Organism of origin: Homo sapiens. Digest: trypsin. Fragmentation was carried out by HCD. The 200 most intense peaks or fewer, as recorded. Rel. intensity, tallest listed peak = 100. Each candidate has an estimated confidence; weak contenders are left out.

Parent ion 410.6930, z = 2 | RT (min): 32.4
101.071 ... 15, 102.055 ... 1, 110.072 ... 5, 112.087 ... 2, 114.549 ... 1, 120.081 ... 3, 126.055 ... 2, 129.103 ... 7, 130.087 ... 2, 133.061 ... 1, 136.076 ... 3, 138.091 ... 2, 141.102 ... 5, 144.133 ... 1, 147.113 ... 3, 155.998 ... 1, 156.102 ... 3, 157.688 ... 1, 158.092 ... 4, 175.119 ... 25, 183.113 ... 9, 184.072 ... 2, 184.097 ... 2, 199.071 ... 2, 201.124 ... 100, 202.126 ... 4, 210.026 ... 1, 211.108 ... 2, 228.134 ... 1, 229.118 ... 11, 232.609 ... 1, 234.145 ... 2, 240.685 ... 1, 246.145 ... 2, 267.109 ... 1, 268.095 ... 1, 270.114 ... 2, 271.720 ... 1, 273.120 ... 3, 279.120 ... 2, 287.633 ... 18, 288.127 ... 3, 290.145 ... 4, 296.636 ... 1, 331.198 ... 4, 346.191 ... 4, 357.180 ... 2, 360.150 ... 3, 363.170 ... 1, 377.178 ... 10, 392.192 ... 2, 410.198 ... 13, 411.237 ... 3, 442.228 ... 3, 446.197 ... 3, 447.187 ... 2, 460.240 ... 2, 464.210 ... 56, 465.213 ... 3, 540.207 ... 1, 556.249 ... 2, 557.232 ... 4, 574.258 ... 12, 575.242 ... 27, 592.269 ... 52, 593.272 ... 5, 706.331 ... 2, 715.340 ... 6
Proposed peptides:
- DLQSSDR (confidence 99%)
Modified residues: none | Formula: C31H53N11O15 | Theoretical neutral mass: 819.3723 Da | Mass error: -1.0 ppm | Explained intensity: 76% | Protein: Glucose-6-phosphate 1-dehydrogenase (G6PD, P11413) | Residues: 176-182 | Species: Homo sapiens | Observed mass: 819.371 Da
Explained peaks:
* 175.119 = y1
* 290.145 = y2
* 377.178 = y3
* 464.210 = y4
* 232.609 = y4^2+
* 592.269 = y5
* 296.636 = y5^2+
* 229.118 = b2
* 357.180 = b3
* 158.092 = y1-NH3
* 273.120 = y2-NH3
* 360.150 = y3-NH3
* 446.197 = y4-H2O
* 447.187 = y4-NH3
* 574.258 = y5-H2O
* 575.242 = y5-NH3
* 287.633 = y5-H2O^2+
* 288.127 = y5-NH3^2+
* 211.108 = b2-H2O
* 201.124 = a2
* 101.071 = imm(Q)
* 112.087 = imm(R-NH3)
* 202.126 = a2 13C
* 465.213 = y4 13C
* 593.272 = y5 13C